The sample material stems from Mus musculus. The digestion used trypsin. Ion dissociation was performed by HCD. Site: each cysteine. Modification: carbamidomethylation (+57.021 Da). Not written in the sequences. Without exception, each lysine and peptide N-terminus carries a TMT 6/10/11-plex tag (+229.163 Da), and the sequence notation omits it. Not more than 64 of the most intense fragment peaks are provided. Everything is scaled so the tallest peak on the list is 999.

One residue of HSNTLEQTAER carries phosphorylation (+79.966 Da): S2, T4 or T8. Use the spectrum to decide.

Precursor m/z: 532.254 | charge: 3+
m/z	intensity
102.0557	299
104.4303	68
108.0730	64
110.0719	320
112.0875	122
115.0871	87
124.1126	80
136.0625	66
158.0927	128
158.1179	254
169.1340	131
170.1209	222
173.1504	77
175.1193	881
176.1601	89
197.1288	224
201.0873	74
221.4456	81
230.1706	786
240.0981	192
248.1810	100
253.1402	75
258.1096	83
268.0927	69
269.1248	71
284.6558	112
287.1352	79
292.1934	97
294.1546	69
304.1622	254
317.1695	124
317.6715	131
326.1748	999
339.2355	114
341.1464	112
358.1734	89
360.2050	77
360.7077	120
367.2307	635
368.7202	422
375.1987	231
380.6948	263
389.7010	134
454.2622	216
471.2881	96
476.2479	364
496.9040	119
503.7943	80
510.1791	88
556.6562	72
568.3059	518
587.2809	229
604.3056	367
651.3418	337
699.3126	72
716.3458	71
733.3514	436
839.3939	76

With the modification on T4 there is a fit to b3(2+) at 284.6558, b2 at 454.2622 and b3 at 568.3059; with it on S2 there is not. Judged by y4 at 476.2479, y5 at 604.3056 and y6 at 733.3514, the fit is to T4 and not to T8. It sits on T4: HSNT(ph)LEQTAER.

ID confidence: confident, 99%
Ions assigned:
b4-H3PO4(2+)	326.1748
y1	175.1193
intact tag	230.1706
b1	367.2307
b3	568.3059
y6	733.3514
y5	604.3056
y4	476.2479
b4-H3PO4	651.3418
immonium H	110.0719
immonium E	102.0557
y2	304.1622
y3	375.1987
y5-NH3	587.2809
b2	454.2622
EQ-H2O internal	240.0981
y1-NH3	158.0927
immonium R-NH3	112.0875
a1	339.2355
b3(2+)	284.6558
y3-NH3	358.1734
EQ internal	258.1096
y2-NH3	287.1352
AE internal	201.0873